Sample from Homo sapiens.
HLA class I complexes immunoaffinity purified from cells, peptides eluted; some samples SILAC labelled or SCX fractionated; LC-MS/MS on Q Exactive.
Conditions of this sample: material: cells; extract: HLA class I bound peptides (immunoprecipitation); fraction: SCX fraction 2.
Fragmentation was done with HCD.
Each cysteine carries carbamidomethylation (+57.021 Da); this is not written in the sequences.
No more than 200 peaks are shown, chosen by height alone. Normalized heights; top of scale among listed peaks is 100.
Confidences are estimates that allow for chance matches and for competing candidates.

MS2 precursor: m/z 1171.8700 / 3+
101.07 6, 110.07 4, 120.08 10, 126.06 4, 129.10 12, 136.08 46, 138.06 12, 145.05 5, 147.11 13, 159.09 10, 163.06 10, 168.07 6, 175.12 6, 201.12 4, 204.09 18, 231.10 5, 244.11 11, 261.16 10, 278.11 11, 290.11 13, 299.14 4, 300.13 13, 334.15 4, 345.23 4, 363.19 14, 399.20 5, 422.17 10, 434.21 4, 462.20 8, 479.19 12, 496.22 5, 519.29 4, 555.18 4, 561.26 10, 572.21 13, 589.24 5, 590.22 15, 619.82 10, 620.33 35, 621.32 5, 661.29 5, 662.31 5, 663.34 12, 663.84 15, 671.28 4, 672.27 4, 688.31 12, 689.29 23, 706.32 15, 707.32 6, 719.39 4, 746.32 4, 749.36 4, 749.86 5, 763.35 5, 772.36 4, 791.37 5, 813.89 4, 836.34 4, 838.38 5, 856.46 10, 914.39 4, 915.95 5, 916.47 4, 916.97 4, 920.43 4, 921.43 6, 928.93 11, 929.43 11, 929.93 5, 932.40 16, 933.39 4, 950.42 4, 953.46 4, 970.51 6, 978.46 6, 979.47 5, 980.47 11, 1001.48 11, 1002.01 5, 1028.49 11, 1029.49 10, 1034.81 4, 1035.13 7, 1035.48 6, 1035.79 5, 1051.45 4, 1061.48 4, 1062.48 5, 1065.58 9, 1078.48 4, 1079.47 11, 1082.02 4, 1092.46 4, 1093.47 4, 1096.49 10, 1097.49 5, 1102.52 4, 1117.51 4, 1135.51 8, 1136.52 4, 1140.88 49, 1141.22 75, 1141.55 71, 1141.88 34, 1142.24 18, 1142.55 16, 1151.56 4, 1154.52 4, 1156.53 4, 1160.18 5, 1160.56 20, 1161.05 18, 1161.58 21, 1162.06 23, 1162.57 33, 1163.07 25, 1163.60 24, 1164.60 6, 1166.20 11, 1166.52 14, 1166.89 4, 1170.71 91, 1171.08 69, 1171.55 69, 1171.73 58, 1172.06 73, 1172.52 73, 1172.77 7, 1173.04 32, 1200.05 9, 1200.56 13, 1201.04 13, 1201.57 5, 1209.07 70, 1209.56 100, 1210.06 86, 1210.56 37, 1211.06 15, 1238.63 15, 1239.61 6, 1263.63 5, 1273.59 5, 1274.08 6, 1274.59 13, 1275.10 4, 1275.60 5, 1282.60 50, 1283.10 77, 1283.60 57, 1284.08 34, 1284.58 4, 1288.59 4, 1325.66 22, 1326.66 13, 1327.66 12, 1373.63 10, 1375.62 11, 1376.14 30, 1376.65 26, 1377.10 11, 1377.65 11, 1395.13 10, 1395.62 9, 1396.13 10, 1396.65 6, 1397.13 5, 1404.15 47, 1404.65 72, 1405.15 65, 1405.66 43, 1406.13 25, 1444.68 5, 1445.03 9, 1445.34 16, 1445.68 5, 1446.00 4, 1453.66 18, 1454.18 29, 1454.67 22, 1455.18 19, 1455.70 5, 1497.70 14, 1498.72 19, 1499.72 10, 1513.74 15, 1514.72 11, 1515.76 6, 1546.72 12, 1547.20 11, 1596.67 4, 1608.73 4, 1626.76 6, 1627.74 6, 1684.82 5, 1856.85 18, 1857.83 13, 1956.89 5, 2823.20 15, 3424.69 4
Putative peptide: GSYNGQVGWFPSNYVTEEGDSPLGDHVGSLSEK via the M+1 peak (confidence 0.90)
Chemical formula: C154H222N40O55 | Calculated monoisotopic mass: 3511.5804 Da | Bonds covered: 20 of 32 | Organism: Homo sapiens
What each peak is: Q immonium 101.07, H immonium 110.07, F immonium 120.08, y1-H2O 129.10, Y immonium 136.08, y1 147.11, W immonium 159.09, int(VT) 201.12, int(TE) 231.10, int(GW) 244.11, int(YN) 278.11, b3-H2O 290.11, int(PSN) 299.14, int(NGQ) 300.13, y3 363.19, int(NGQV) 399.20, b4 422.17, b5 479.19, b6-H2O 589.24, b6-NH3 590.22, y12++ 619.82, y6 620.33, y13++ 663.34, y13++ M+1 663.84, b7-H2O 688.31, b7-NH3 689.29, b7 706.32, b7 M+1 707.32, y7 719.39, b8-NH3 746.32, y15++ 749.36, y15++ M+1 749.86, b8 763.35, y16++ 813.89, y8 856.46, y18-NH3++ 920.43, y18++ 928.93, y18++ M+1 929.43, y18++ M+2 929.93, b9-NH3 932.40, y9-H2O 953.46, y19++ 978.46, y10 1028.49, y10 M+1 1029.49, b10-H2O 1078.48, b10-NH3 1079.47, b10 1096.49, b10 M+1 1097.49, y22++ 1160.56, y22++ M+1 1161.05, y23-H2O++ 1200.05, y23++ 1209.07, y12 1238.63, y24-H2O++ 1273.59, y24-H2O++ M+1 1274.08, y24-H2O++ M+2 1274.59, y24-H2O++ M+3 1275.10, y24++ 1282.60, y24++ M+1 1283.10, y24++ M+2 1283.60, y13 1325.66, y13 M+1 1326.66, y13 M+2 1327.66, y25++ 1375.62, y26-H2O++ 1395.13, y26-H2O++ M+1 1395.62, y26-H2O++ M+2 1396.13, y26++ 1404.15, y26++ M+1 1404.65, y26++ M+2 1405.15, y26++ M+3 1405.66, y27-H2O++ 1444.68, y27++ 1453.66, y15 1497.70, y15 M+1 1498.72, y15 M+2 1499.72, y16-H2O 1608.73, y16 1626.76, y18 1856.85